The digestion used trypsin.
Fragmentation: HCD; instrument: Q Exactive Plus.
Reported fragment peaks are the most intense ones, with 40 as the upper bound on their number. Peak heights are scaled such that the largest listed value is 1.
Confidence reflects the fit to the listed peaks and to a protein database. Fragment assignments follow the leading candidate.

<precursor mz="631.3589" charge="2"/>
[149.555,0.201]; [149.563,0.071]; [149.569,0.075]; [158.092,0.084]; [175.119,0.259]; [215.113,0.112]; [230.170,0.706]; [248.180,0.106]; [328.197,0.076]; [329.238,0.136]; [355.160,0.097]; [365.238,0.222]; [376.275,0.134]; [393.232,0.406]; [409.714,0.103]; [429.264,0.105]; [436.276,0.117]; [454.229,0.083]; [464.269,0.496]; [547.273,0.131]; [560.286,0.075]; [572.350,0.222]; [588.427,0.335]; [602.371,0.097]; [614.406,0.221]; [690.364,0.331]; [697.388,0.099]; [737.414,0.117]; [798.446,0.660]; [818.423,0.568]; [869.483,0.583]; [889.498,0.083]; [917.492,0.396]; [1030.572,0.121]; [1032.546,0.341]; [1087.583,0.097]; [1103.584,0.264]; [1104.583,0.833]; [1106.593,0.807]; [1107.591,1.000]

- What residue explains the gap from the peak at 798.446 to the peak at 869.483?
  That is a gap of 71.037, so it matches alanine (A) (residue mass 71.037).

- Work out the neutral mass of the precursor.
  That works out to 1260.703 Da: (m/z − 1.00728) × 2.

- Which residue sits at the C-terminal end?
  Arginine (R)

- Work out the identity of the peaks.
  158.092 = y1-NH3 | 175.119 = y1 | 215.113 = y2-NH3 | 230.170 = intact tag | 328.197 = y3-NH3 | 355.160 = internal PEQ | 365.238 = a1 | 393.232 = b1 | 436.276 = a2 | 454.229 = internal PEQV | 464.269 = b2 | 572.350 = y5 | 690.364 = b4 | 798.446 = y7 | 818.423 = b5 | 869.483 = y8 | 889.498 = a6 | 917.492 = b6 | 1030.572 = b7

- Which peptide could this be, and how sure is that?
    [TMT6plex]-YAPEQVIGR | very strong

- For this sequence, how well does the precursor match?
  The expected m/z is 631.3587, making the error +0.3 ppm.

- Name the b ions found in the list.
  b1, b2, b4, b5, b6 and b7.